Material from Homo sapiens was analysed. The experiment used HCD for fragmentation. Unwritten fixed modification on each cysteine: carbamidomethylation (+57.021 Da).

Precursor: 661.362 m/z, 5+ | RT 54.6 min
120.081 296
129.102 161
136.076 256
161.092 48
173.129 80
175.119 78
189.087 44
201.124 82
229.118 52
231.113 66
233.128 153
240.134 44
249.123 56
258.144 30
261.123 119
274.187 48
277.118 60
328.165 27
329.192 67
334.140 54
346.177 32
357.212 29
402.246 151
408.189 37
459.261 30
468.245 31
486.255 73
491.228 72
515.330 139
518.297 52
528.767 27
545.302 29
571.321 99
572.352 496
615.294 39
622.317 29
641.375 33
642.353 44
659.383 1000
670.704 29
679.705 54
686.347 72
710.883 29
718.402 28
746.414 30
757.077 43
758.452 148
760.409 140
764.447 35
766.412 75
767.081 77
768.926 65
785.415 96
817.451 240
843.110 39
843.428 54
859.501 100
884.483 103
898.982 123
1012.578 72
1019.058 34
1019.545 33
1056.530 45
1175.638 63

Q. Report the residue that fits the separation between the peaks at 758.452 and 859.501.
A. The residue mass of threonine (T) is 101.048, which matches the gap of 101.049.

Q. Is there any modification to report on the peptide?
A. No reportable modification.

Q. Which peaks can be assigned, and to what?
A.
ion	m/z
immonium F	120.081
immonium Y	136.076
y1	175.119
a2	201.124
b2	229.118
int FT-H2O	231.113
int PY-CO	233.128
int EK-H2O	240.134
int FT	249.123
int EK	258.144
int PY	261.123
y2	274.187
int FE	277.118
b3	357.212
y3	402.246
int PYF	408.189
b4-H2O	468.245
b4	486.255
y4	515.330
int KFEI	518.297
b9^2	528.767
y5	572.352
b5	615.294
y6-H2O	641.375
y6-NH3	642.353
y6	659.383
b18^3	679.705
y7	758.452
b14^2	760.409
b20^3	766.412
y8	859.501
b18^2	1019.058
b9	1056.530

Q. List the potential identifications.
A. VEKEEVEGRPPIGVKFEIPYFTVSGIQVR
Confidence: 99%
Not ruled out: n/a

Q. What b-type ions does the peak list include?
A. b2, b3, b4, b5, b9, b14, b18 and b20.

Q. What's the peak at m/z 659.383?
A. The ion y6 gives the peak at m/z 659.383; it corresponds to the last 6 residues (SGIQVR), charge 1+.